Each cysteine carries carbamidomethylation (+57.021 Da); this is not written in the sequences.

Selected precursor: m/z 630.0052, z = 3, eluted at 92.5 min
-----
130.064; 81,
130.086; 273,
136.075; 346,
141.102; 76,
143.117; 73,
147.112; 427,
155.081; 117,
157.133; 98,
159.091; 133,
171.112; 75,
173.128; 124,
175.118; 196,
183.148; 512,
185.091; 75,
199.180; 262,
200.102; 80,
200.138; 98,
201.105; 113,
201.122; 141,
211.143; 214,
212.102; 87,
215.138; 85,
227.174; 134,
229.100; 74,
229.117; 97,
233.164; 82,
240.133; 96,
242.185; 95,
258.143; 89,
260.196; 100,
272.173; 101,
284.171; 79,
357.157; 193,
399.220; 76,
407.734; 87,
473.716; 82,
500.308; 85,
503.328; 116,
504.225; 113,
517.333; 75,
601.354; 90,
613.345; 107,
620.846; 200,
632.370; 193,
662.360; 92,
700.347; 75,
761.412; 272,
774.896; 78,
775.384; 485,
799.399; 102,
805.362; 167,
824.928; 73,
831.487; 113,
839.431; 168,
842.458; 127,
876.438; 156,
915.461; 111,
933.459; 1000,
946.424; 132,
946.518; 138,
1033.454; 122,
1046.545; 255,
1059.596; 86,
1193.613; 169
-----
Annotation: 147.112 is y1 +K | 503.328 is y4 +TVR | 632.370 is y5 +E | 761.412 is y6 +E | 876.438 is y7 +D | 933.459 is y8 +G | 1046.545 is y9 +L | 1193.613 is y10 +F | 775.384 is y13^2+ +PMQ | 839.431 is y14^2+ +K | 211.143 is b2 +PL | 284.171 is b5^2+ +KPM | 842.458 is b7 +QF | 130.086 is y1-NH3 | 183.148 is a2 | 143.117 is int. LG-CO | 171.112 is int. LG | 173.128 is int. TV-CO | 201.105 is int. PM-CO | 201.122 is int. TV | 229.100 is int. PM | 242.185 is int. LK | 357.157 is int. PMQ | 504.225 is int. PMQF
First choice: PLKPMQFLGDEETVRK
Chance of being right: 99%
Monoisotopic mass: 1886.9924 Da
Error: +0.7 ppm
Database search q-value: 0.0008
Protein: Phosphoglycerate mutase (LOC115596456, A0A671YQM0)
Organism: Sparus aurata
Measured neutral mass: 1886.994 Da
Order taken from the database: P1-L2, P4-M5, T13-R15

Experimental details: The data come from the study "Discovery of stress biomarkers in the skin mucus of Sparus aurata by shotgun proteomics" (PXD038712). The sample comes from Sparus aurata. The sample: material: skin mucus; treatment: hypoxia. Digest: trypsin. Source instrument: Q Exactive.